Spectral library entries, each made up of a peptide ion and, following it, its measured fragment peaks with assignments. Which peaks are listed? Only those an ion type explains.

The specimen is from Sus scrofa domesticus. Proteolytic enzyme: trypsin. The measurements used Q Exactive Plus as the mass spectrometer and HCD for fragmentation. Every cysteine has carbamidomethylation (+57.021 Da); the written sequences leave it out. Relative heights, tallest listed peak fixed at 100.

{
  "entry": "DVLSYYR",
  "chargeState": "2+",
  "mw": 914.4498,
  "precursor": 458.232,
  "mass": [136.076, 158.092, 173.128, 175.119, 187.107, 201.123, 215.102, 321.155, 338.182, 501.245, 571.248, 588.277, 683.349, 684.333, 701.361],
  "I": [8, 3, 2, 12, 100, 3, 26, 10, 5, 10, 2, 53, 4, 2, 75],
  "annotation": ["immonium Y", "y1-NH3", "int(LS-CO)", "y1", "a2", "int(LS)", "b2", "y2-NH3", "y2", "y3", "y4-NH3", "y4", "y5-H2O", "y5-NH3", "y5"]
}
Probability correct: 99%

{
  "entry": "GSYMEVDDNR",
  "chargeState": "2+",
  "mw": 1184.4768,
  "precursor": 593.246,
  "mass": [104.053, 136.076, 175.119, 233.095, 261.090, 267.116, 272.135, 289.161, 290.113, 295.111, 308.124, 404.188, 519.215, 584.235, 618.283, 729.311, 747.326, 878.365],
  "I": [4, 100, 6, 4, 5, 13, 4, 38, 31, 5, 16, 15, 27, 3, 42, 9, 55, 39],
  "annotation": ["immonium M", "immonium Y", "y1", "int(ME-CO)", "int(ME)", "int(YM-CO)", "y2-NH3", "y2", "b3-H2O", "int(YM)", "b3", "y3", "y4", "parent-H2O²⁺", "y5", "y6-H2O", "y6", "y7"]
}
Probability correct: 99%